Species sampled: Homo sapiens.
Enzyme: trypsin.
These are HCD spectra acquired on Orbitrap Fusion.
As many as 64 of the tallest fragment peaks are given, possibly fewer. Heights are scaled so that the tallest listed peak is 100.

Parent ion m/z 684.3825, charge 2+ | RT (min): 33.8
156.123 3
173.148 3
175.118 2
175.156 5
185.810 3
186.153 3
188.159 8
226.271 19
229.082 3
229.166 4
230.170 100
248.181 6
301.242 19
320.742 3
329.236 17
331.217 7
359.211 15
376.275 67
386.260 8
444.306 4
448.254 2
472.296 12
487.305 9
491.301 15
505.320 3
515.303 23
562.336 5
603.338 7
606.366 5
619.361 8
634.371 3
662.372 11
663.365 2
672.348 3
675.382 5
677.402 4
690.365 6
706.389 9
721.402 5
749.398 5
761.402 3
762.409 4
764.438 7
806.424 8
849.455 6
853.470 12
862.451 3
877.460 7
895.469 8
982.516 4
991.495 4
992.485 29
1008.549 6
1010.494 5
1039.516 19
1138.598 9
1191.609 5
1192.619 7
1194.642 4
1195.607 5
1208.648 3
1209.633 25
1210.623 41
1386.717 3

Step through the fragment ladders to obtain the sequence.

The precursor at m/z 684.3825 with charge 2+ has a neutral mass of 1366.750 Da.

Reading the y ions from the C-terminus, with water plus a proton (19.018) as the start:
y1 376.275: +357.257 = K(+229.16)
y2 491.301: +115.026 = perhaps D
y3 562.336: +71.035 = A
y4 619.361: +57.025 = G
y5 706.389: +87.028 = S
y6 853.470: +147.081 = F
y7 982.516: +129.046 = E
Taking the last y ion from MH+ leaves 385.24 = a gap that fits G + V, after taking off the terminal +229.16 (order open)

b ions, from the N-terminus, starting at a proton (1.007):
b1 329.236: +328.229 = V with the terminal +229.16
b2 386.260: +57.024 = G
b3 515.303: +129.043 = E
b4 662.372: +147.069 = F
b5 749.398: +87.026 = S
b6 806.424: +57.026 = G
b7 877.460: +71.036 = A
b8 992.485: +115.025 = perhaps D
Last b ion to whole peptide (MH+, less water): 357.26 = K(+229.16)

These singly charged ions give only part of the sequence: [TMT6plex]-VGEFSGA(115.025 Da)K[TMT6plex].

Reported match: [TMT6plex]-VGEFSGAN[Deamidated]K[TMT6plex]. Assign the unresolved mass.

N[Deamidated] accounts for the 115.025 gap (calc. 115.027).
Calculated mass 1366.750 Da; observed 1366.750 Da.

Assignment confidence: near certain, 99%
Assignments: 376.275 (y1), 491.301 (y2), 562.336 (y3), 619.361 (y4), 706.389 (y5), 853.470 (y6), 982.516 (y7), 1039.516 (y8), 329.236 (b1), 386.260 (b2), 515.303 (b3), 662.372 (b4), 749.398 (b5), 806.424 (b6), 877.460 (b7), 992.485 (b8), 301.242 (a1), 487.305 (a3), 634.371 (a4), 721.402 (a5), 675.382 (precursor-H2O^2), 230.170 (tag ion)